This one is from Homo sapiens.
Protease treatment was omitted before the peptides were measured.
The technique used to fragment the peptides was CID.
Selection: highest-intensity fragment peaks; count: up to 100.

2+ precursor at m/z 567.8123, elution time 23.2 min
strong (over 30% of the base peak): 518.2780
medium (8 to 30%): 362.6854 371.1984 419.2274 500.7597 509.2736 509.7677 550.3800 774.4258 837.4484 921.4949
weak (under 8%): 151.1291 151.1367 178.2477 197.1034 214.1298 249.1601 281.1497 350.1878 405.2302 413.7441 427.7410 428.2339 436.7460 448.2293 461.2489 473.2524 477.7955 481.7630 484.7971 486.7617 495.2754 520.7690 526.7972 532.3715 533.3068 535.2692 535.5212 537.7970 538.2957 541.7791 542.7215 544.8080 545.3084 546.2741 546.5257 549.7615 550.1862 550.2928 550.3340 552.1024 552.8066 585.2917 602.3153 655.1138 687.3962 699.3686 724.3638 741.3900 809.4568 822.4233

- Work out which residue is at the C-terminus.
  Valine, i.e. V.

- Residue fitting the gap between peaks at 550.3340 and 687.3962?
  The spacing of 137.0622 matches histidine (H), whose residue mass is 137.0589.

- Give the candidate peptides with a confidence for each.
    GRFSHRIYV [0.99]

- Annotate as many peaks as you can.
  197.1034 is b(2)-17 | 214.1298 is b(2) | 281.1497 is y(2) | 362.6854 is b(6)-17(2+) | 371.1984 is b(6)(2+) | 419.2274 is b(7)-17(2+) | 427.7410 is b(7)(2+) | 448.2293 is b(4) | 461.2489 is y(7)(2+) | 500.7597 is b(8)-17(2+) | 509.2736 is b(8)(2+) | 533.3068 is y(4)-17 | 550.3340 is y(4) | 585.2917 is b(5) | 687.3962 is y(5) | 724.3638 is b(6)-17 | 741.3900 is b(6) | 774.4258 is y(6) | 837.4484 is b(7)-17 | 921.4949 is y(7)

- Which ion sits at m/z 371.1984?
  m/z 371.1984 is b(6)(2+): the first 6 residues (GRFSHR), charge 2+.